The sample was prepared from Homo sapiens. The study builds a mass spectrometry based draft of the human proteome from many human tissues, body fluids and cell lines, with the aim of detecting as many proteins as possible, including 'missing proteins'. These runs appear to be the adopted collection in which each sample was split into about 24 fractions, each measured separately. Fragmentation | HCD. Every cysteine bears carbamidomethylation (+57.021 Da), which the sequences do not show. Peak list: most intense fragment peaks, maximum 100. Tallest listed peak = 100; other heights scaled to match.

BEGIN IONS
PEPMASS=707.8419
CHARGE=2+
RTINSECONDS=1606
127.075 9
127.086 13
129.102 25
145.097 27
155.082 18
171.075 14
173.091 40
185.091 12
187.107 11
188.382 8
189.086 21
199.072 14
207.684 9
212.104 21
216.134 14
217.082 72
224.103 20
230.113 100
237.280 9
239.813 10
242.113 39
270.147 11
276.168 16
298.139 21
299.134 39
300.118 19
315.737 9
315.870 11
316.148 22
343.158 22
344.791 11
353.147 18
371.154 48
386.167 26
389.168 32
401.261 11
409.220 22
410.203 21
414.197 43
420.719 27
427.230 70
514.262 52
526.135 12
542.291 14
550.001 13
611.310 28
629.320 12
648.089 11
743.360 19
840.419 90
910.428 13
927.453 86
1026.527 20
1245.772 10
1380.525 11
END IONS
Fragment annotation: a2 145.097; b2-18 155.082; int. TS-18 171.075; b2 173.091; int. SP 185.091; int. VS 187.107; int. TS 189.086; int. SE-18 199.072; y2-18 212.104; int. SK 216.134; int. SE 217.082; y2 230.113; b3-18 242.113; int. SEV-18 298.139; y3-18 299.134; y3-17 300.118; int. SEV 316.148; b4-18 371.154; int. SPNS 386.167; b4 389.168; y4 414.197; y8^2 420.719; int. PNSK 427.230; y5 542.291; y6-18 611.310; y6 629.320; y7 743.360; y8 840.419; y9-17 910.428; y9 927.453; y10 1026.527
Matches: {"ATSEVSPNSKPSPN": 0.99}
Elemental formula: C58H95N17O24
Calculated mass: 1413.6736 Da
Mass error: -3.1 ppm
Species: Homo sapiens
Observed mass: 1413.669 Da
Order not shown by the fragments: A1-T2, S3-E4, P11-S12, P13-N14